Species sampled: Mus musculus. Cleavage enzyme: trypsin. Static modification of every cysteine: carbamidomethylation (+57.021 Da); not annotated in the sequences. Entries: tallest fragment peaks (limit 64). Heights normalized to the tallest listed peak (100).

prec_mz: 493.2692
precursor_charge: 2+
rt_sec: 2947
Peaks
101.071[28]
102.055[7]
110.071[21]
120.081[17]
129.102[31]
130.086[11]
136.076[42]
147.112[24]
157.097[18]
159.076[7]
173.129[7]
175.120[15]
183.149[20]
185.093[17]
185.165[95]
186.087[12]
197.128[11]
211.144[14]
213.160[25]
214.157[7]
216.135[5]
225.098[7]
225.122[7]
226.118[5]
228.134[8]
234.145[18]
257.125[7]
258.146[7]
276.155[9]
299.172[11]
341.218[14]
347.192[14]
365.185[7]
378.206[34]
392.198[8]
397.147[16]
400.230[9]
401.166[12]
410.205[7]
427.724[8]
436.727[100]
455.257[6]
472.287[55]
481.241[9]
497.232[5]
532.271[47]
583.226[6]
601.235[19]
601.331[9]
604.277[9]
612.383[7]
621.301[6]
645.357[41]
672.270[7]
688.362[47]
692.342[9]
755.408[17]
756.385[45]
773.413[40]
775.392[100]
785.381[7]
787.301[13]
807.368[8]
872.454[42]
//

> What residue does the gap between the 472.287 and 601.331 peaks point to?
That is a gap of 129.044, so it matches glutamate (E) (residue mass 129.043).

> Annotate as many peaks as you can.
y1 175.120 | y4 472.287 | y5 601.331 | y6 688.362 | y7 775.392 | y8 872.454 | y8^2 436.727 | b2 211.144 | y4-17 455.257 | y4-17^2 228.134 | y8-18^2 427.724 | a2 183.149 | int(PSSE) 401.166 | Imm-E 102.055

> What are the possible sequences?
LPSSEPLSR
ID confidence: 99%
Probable second peptide in the scan: HSGDFGADAQGAMSK (3+), giving y1 147.112 | b2 225.098 | y2 234.145 | y3 365.185 | b4 397.147 | b6 601.235 | y6 621.301 | b7 672.270 | y7 692.342 | b8 787.301 | y8 807.368